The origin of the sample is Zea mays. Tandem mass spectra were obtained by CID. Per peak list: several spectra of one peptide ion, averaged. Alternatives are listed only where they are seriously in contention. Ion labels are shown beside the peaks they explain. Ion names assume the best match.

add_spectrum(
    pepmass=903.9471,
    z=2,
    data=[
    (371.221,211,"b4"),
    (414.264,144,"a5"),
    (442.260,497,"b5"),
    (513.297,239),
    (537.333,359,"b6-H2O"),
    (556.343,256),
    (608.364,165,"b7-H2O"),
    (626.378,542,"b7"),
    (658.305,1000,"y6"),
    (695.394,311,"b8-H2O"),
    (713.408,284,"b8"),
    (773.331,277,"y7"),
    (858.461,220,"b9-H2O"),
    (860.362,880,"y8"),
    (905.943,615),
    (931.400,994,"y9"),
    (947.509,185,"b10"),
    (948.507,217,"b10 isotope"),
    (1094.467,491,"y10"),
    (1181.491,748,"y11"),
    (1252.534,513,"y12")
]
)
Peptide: ASLVALASYASDPAEADR (very strong, 99%)
PTMs: none | Monoisotopic mass: 1805.8796 Da | Share of listed intensity explained: 88% | Stretches of unproven order: A1-V4, P13-R18